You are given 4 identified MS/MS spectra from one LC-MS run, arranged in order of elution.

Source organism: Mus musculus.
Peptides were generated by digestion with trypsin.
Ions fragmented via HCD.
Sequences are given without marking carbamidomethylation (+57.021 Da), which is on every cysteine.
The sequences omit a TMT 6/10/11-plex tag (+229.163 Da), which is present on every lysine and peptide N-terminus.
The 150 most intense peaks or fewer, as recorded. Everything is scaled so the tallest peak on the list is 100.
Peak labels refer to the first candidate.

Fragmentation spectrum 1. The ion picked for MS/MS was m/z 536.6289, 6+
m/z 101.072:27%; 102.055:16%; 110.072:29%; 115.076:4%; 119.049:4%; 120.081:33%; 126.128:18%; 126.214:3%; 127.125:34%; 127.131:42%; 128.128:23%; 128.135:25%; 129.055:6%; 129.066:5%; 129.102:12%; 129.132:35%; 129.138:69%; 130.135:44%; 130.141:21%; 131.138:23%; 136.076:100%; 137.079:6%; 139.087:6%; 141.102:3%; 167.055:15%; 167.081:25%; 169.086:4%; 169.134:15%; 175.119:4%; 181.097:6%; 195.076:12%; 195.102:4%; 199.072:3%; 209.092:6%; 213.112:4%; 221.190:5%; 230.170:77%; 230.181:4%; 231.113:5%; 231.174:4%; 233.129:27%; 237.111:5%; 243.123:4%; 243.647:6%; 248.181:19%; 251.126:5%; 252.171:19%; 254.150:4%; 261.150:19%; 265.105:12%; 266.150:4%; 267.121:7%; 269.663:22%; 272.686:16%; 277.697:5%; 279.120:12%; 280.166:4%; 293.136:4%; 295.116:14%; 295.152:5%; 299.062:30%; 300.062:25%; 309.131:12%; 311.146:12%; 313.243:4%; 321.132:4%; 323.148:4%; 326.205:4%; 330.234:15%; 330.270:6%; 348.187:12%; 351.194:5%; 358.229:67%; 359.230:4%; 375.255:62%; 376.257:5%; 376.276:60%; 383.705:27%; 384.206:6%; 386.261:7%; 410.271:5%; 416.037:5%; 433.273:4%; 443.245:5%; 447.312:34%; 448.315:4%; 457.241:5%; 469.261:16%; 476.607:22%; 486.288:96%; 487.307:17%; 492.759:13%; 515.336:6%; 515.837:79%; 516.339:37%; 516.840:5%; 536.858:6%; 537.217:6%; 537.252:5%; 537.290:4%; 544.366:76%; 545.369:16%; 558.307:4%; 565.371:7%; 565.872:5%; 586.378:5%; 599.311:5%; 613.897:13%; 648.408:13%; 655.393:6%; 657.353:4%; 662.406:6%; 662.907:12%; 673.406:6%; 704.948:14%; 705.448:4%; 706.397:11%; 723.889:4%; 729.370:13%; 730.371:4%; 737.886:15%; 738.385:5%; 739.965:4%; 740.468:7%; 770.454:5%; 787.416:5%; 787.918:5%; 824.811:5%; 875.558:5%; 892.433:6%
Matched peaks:
ion	m/z
y1	376.276
y2	447.312
y3	544.366
y3 2+	272.686
y4	673.406
y5 2+	515.837
y6 2+	565.371
y7 2+	613.897
b1	358.229
b2	486.288
b10 2+	737.886
y4-H2O	655.393
y8-H3PO4 2+	648.408
y9-H3PO4 2+	704.948
y10-H3PO4 2+	740.468
b2-NH3	469.261
b4-NH3	729.370
a1	330.234
int. KE	487.307
int. VKE	586.378
imm Q	101.072
imm E	102.055
imm Y	136.076
whole tag	230.170
tag reporter	126.128
tag reporter	127.125
tag reporter	127.131
tag reporter	128.128
tag reporter	128.135
tag reporter	129.132
tag reporter	129.138
tag reporter	130.135
tag reporter	130.141
tag reporter	131.138
imm Y M+1	137.079
whole tag M+1	231.174
b1 M+1	359.230
y2 M+1	448.315
y5 2+ M+1	516.339
y5 2+ M+2	516.840
y3 M+1	545.369
y6 2+ M+1	565.872
y9-H3PO4 2+ M+1	705.448
b4-NH3 M+1	730.371
b10 2+ M+1	738.385
Match: QQPYQM[Oxidation]RPSLYALS[Phospho]PVKEPAK
Confidence: very high
Alternatives: none found
Elemental formula: C134[13C]12H236N32[15N]3O41PS
Calculated mass: 3213.7230 Da
Organism: Mus musculus
Order taken from the database: P3-L10, Y11-S14

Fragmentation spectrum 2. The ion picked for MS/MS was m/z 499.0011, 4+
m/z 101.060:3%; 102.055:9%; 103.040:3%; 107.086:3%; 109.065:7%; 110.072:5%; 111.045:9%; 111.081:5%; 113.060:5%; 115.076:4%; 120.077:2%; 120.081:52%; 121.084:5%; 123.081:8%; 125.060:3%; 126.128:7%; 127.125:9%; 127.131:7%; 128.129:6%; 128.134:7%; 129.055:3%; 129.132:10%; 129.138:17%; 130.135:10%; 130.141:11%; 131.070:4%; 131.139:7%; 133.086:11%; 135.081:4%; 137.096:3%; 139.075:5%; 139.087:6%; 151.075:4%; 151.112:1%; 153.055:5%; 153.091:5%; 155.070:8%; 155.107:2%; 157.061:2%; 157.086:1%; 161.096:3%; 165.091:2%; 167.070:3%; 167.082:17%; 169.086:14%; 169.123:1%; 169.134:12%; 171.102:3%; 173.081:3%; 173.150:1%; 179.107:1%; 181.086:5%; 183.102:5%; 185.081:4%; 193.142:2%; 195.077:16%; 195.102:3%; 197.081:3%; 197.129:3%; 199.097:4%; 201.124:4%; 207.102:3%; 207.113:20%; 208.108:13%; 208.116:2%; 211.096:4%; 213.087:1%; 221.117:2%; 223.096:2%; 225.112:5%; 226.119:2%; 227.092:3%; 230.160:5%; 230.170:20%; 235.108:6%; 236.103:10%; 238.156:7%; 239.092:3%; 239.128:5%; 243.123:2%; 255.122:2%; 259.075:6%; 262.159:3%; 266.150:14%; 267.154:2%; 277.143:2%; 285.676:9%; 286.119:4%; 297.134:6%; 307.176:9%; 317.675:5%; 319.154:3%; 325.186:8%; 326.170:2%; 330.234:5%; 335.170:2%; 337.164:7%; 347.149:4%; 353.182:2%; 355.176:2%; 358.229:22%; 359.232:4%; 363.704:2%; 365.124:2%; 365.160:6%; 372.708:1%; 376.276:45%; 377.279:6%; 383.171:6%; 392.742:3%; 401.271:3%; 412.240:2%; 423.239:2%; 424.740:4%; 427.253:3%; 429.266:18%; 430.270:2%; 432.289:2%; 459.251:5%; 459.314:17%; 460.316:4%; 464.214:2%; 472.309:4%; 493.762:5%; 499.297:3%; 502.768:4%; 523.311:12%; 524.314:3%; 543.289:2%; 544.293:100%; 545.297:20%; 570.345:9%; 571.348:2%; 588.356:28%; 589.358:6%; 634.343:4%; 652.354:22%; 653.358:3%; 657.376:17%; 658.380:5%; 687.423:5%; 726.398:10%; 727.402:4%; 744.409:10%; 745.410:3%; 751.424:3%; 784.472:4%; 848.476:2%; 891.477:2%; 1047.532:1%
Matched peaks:
ion	m/z
y1	376.276
y2	523.311
y2 2+	262.159
y3	652.354
y4	751.424
y5	848.476
y5 2+	424.740
b1	358.229
b2	429.266
b3	544.293
b4	657.376
b5	744.409
b6	891.477
y2-CH4SO	459.314
y2-CH4SO 2+	230.160
y3-CH4SO	588.356
y3-H2O	634.343
y3-H2O 2+	317.675
y4-CH4SO	687.423
y5-CH4SO	784.472
y5-CH4SO 2+	392.742
y6-H3PO4 2+	459.251
y7-H3PO4 2+	502.768
b2-NH3	412.240
b5-H2O	726.398
b8-H3PO4	1047.532
a1	330.234
a2	401.271
int. PV-CO	169.134
int. PV	197.129
int. LS	201.124
int. SF-CO	207.113
int. SF	235.108
int. PVE	326.170
imm E	102.055
imm F	120.081
whole tag	230.170
tag reporter	126.128
tag reporter	127.125
tag reporter	127.131
tag reporter	128.129
tag reporter	128.134
tag reporter	129.132
tag reporter	129.138
tag reporter	130.135
tag reporter	130.141
tag reporter	131.139
imm F M+1	121.084
int. SF-CO M+1	208.116
b1 M+1	359.232
y1 M+1	377.279
b2 M+1	430.270
y2-CH4SO M+1	460.316
y2 M+1	524.314
b3 M+1	545.297
y3-CH4SO M+1	589.358
y3 M+1	653.358
b4 M+1	658.380
b5-H2O M+1	727.402
b5 M+1	745.410
Match: QADLSFSS[Phospho]PVEM[Oxidation]K
Confidence: high
Alternatives: none found
Elemental formula: C78[13C]8H140N17[15N]2O30PS
Calculated mass: 1991.9681 Da
Organism: Mus musculus
Order taken from the database: S7-S8

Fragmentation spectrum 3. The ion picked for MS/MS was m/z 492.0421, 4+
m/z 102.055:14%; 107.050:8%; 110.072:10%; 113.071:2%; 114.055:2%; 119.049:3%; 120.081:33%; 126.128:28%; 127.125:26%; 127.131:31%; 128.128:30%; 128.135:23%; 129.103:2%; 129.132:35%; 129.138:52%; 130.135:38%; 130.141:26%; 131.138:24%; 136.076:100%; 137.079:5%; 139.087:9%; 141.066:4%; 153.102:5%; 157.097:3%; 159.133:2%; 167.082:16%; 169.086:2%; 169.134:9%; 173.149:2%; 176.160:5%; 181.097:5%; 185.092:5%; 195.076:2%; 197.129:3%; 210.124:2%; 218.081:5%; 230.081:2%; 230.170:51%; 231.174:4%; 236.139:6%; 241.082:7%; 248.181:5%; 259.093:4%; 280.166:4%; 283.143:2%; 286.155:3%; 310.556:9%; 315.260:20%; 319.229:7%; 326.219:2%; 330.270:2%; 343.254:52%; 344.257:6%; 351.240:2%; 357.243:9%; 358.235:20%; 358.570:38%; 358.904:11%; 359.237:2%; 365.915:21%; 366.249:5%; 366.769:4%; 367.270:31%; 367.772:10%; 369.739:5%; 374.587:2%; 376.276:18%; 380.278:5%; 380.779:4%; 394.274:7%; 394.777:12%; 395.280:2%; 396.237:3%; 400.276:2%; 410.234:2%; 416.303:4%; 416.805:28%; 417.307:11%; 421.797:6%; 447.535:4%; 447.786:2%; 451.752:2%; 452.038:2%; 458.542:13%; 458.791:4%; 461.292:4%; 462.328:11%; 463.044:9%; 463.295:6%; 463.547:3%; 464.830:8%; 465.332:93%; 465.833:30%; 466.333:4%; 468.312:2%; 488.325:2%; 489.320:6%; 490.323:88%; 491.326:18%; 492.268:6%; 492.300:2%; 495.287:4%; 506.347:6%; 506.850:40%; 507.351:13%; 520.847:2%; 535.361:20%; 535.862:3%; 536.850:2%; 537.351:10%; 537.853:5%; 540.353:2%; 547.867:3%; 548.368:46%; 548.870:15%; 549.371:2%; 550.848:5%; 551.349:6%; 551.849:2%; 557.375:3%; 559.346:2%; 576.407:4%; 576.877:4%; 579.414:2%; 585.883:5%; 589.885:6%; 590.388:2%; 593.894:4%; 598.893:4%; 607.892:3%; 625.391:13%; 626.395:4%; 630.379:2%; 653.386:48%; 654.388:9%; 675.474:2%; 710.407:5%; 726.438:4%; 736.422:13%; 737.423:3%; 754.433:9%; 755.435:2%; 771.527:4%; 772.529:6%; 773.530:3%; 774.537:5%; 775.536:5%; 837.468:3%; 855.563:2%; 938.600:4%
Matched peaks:
ion	m/z
y1	376.276
y2 2+	367.270
y3 2+	416.805
y4 2+	465.332
y4 3+	310.556
b1	343.254
b2	490.323
b3	653.386
b4	754.433
y5-H3PO4 2+	506.850
y6-H3PO4 2+	557.375
y7-H3PO4 2+	607.892
b4-H2O	736.422
b5-H2O	837.468
a1	315.260
a2	462.328
a3	625.391
a4	726.438
int. PV-CO	169.134
int. PV	197.129
imm F	120.081
imm Y	136.076
whole tag	230.170
tag reporter	126.128
tag reporter	127.125
tag reporter	127.131
tag reporter	128.128
tag reporter	128.135
tag reporter	129.132
tag reporter	129.138
tag reporter	130.135
tag reporter	130.141
tag reporter	131.138
imm Y M+1	137.079
whole tag M+1	231.174
b1 M+1	344.257
y2 2+ M+1	367.772
y3 2+ M+1	417.307
y4 2+ M+1	465.833
y4 2+ M+2	466.333
b2 M+1	491.326
y5-H3PO4 2+ M+1	507.351
a3 M+1	626.395
b3 M+1	654.388
b4-H2O M+1	737.423
b4 M+1	755.435
Match: IFYTTT[Phospho]PVKK
Confidence: very high
Alternatives: none found
Elemental formula: C82[13C]12H153N15[15N]3O24P
Calculated mass: 1964.1356 Da
Organism: Mus musculus
Order taken from the database: T5-T6

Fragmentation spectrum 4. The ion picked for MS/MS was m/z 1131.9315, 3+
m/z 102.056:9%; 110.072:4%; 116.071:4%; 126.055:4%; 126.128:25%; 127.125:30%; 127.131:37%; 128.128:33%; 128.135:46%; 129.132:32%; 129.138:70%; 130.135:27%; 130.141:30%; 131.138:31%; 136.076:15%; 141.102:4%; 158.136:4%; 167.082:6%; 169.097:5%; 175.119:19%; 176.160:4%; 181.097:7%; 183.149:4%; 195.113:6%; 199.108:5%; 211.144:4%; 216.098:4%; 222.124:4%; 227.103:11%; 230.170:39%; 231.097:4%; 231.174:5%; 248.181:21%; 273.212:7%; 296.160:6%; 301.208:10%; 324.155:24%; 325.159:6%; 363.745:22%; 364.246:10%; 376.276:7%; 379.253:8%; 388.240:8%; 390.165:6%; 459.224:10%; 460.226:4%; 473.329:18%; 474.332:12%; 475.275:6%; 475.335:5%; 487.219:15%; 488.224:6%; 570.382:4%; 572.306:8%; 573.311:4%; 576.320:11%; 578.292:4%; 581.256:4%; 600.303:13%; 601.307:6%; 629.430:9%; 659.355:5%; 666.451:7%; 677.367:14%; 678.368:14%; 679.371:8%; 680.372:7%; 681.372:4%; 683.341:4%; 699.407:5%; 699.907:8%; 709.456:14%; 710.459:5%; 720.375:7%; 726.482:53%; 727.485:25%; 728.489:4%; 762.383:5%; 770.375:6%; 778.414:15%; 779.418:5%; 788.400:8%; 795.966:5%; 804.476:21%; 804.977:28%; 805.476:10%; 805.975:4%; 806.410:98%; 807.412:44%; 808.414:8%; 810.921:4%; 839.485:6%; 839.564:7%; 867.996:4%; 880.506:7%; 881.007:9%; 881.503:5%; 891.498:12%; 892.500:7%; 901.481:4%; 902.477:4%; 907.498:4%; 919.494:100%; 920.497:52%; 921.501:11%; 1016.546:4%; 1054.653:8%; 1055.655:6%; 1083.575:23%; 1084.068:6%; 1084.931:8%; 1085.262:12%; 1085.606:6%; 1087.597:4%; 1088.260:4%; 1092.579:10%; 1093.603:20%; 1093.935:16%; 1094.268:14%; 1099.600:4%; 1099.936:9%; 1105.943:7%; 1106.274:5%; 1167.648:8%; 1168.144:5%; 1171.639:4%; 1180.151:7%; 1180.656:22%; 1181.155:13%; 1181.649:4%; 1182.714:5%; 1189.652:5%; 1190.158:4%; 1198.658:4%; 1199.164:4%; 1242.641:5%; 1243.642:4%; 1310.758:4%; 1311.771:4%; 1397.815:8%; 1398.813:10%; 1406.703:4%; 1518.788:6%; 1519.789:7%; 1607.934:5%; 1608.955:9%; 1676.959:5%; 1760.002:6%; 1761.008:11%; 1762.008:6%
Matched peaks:
ion	m/z
y1	175.119
y3	629.430
y4	726.482
y4 2+	363.745
y5	839.564
y7	1054.653
y8	1182.714
y10	1397.815
y10 2+	699.407
y12	1607.934
y12 2+	804.476
b1	301.208
b2	388.240
b3	475.275
b4	576.320
b5	677.367
b6	806.410
b7	919.494
b8	1016.546
b10	1242.641
b12	1518.788
y4-NH3	709.456
y12-NH3 2+	795.966
y13-H3PO4	1676.959
b5-H2O	659.355
b6-H2O	788.400
b7-H2O	901.481
a1	273.212
a6	778.414
a7	891.498
int. LP-CO	183.149
int. PP	195.113
int. PE-CO	199.108
int. LP	211.144
int. SQ	216.098
int. PE	227.103
int. TE	231.097
int. PPE	324.155
int. PEY	390.165
int. PPEY	487.219
int. PPEYL	600.303
imm E	102.056
imm Y	136.076
whole tag	230.170
tag reporter	126.128
tag reporter	127.125
tag reporter	127.131
tag reporter	128.128
tag reporter	128.135
tag reporter	129.132
tag reporter	129.138
tag reporter	130.135
tag reporter	130.141
tag reporter	131.138
whole tag M+1	231.174
int. PPE M+1	325.159
y4 2+ M+1	364.246
int. PPEY M+1	488.224
int. PPEYL M+1	601.307
y10 2+ M+1	699.907
y4-NH3 M+1	710.459
y4 M+1	727.485
y4 M+2	728.489
a6 M+1	779.418
y12 2+ M+1	804.977
y12 2+ M+2	805.476
y12 2+ M+3	805.975
b6 M+1	807.412
b6 M+2	808.414
a7 M+1	892.500
b7-H2O M+1	902.477
b7 M+1	920.497
b7 M+2	921.501
y7 M+1	1055.655
b10 M+1	1243.642
y10 M+1	1398.813
b12 M+1	1519.789
Match: ASSTTELPPEYLTS[Phospho]PLSQQSQLPPKR
Confidence: high
Alternatives: none found
Elemental formula: C141[13C]8H244N35[15N]2O50P
Calculated mass: 3392.7634 Da
Organism: Mus musculus
Order taken from the database: P9-E10, Y11-L12, T13-S14, P15-L16, S17-Q18, S20-Q21, P24-K25